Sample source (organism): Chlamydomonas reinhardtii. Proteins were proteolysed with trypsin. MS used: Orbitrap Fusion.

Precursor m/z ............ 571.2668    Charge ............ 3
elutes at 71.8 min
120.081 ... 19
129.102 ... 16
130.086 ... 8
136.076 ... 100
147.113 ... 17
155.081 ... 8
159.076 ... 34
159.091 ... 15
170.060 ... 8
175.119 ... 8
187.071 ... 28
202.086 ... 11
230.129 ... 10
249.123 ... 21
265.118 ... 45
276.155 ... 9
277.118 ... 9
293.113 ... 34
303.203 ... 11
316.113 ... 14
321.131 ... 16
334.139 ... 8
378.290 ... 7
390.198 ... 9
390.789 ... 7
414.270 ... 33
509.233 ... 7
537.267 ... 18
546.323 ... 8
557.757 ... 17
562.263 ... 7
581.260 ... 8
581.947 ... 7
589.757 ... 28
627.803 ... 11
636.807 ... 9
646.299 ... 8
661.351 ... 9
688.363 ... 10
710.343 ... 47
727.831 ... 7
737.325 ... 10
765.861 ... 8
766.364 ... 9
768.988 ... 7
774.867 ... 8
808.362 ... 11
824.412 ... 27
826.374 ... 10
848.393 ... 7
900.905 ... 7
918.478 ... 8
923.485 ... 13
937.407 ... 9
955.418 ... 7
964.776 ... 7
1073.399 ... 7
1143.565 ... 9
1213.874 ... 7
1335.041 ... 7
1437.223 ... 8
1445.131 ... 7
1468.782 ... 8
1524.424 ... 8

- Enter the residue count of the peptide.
  It has 14 residues.

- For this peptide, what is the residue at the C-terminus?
  K (lysine).

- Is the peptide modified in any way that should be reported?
  The answer is no.

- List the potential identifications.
  YEFEGYVYDKDGVK
Assignment confidence: 99%
Other possibilities: none close

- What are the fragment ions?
  y1: 147.113
y3: 303.203
y5: 546.323
y6: 661.351
y7: 824.412
y8: 923.485
y10: 1143.565
y11++: 636.807
y12++: 710.343
y13++: 774.867
b2: 293.113
y1-H2O: 129.102
y1-NH3: 130.086
y11-H2O++: 627.803
y13-H2O++: 765.861
a2: 265.118
int(EG-CO): 159.076
int(EG): 187.071
int(EF-CO): 249.123
int(EF): 277.118
int(FEG): 334.139
imm F: 120.081
imm Y: 136.076
y13-H2O++ isotope: 766.364

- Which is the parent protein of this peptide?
  Uncharacterized protein (CHLRE_03g199759v5, A8JBN8), residues 278 to 291.

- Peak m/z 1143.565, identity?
  Assignment for m/z 1143.565: y10, i.e. the last 10 residues (GYVYDKDGVK), charge 1+.